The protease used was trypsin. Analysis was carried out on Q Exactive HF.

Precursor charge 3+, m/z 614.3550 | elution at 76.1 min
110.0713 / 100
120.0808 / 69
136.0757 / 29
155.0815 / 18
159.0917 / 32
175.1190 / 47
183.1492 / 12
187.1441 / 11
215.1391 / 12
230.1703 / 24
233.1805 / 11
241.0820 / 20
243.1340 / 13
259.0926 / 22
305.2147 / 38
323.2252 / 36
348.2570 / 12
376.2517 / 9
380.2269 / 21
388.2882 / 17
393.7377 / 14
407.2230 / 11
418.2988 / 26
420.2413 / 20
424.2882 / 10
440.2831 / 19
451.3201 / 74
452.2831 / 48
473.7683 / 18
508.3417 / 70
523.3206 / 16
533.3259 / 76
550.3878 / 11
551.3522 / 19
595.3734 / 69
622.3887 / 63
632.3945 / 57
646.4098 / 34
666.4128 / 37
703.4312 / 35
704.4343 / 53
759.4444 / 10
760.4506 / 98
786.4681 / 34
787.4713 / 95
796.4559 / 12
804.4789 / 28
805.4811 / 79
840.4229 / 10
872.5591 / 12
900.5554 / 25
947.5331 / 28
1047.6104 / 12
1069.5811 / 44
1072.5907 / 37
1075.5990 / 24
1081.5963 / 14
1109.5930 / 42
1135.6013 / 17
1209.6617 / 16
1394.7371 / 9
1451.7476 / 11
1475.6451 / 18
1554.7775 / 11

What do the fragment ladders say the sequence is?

At charge 3+, a precursor m/z of 614.3550 gives a neutral mass of 1840.043 Da.

y series, C-terminal end first, starting from the mass of water plus a proton (19.018):
y1 451.3201: +432.3023 = K(+304.21)
y2 508.3417: +57.0216 = G
y3 595.3734: +87.0317 = S
y4 666.4128: +71.0394 = A
y? 1209.6617: +543.2489 = unidentified residues
Subtracting the last y ion from MH+: 631.39 = unidentified residues

With a proton (1.007) as the starting point, the b ladder from the N-terminus reads:
b1 418.2988: +417.2915 = L/I with the terminal +304.21
b2 533.3259: +115.0271 = D
b3 632.3945: +99.0686 = V
b4 703.4312: +71.0367 = A
b5 804.4789: +101.0477 = T

b 804.4789 plus y 666.4128 differs from the neutral mass plus two protons by 371.17 = unidentified residues

From these steps alone: [+304.2071]-LDVAT[gap 371.17]ASGK[+304.2071]. L is written for L/I.

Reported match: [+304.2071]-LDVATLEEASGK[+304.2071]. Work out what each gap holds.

371.17 Da is LEE, whose residues add up to 371.169.
Whole peptide: calculated 1840.044 Da, measured 1840.043.

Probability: 0.99
Labelled peaks:
533.3259 → b2
451.3201 → y1
508.3417 → y2
595.3734 → y3
632.3945 → b3
305.2147 → tag ion
666.4128 → y4
703.4312 → b4
786.4681 → b5-H2O
804.4789 → b5
418.2988 → b1
1209.6617 → y9